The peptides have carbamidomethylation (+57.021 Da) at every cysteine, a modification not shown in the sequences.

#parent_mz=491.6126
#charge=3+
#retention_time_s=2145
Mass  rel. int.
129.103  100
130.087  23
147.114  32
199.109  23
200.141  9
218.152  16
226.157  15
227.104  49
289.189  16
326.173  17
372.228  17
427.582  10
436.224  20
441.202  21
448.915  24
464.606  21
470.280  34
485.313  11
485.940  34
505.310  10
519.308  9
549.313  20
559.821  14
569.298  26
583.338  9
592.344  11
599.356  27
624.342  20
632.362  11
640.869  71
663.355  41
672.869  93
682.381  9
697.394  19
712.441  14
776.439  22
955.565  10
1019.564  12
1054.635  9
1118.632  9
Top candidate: KPEVDKLNIM(+15.99)AAK - 0.99
Monoisotopic mass: 1471.8069 Da
Precursor error: +6.2 ppm
Explained intensity: 94%
Backbone bonds with an ion: 12 of 12
Protein: Catenin alpha-1 (CTNNA1, P35221)
Organism: Homo sapiens
Precursor neutral mass: 1471.816 Da
Explained peaks:
y1-H2O+	129.10
y1-NH3+	130.09
y1+	147.11
internal-PE-CO	199.11
y2-H2O+	200.14
y2+	218.15
b2+	226.16
internal-PE	227.10
y3+	289.19
internal-PEV	326.17
y4-CH4SO+	372.23
y4+	436.22
internal-PEVD	441.20
y12+++	448.92
p-CH4SO+++	470.28
y5-CH4SO+	485.31
p-NH3+++	485.94
b9++	519.31
y5+	549.31
y10++	559.82
b5+	569.30
y11-CH4SO++	592.34
y6-CH4SO+	599.36
y11++	624.34
y12-CH4SO++	640.87
y6+	663.36
y12++	672.87
internal-PEVDKL	682.38
b6+	697.39
y7-CH4SO+	712.44
y7+	776.44
y9-CH4SO+	955.57
y9+	1019.56
y10-CH4SO+	1054.64
y10+	1118.63

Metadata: The sample was taken from Homo sapiens. MS2 fragmentation method: HCD.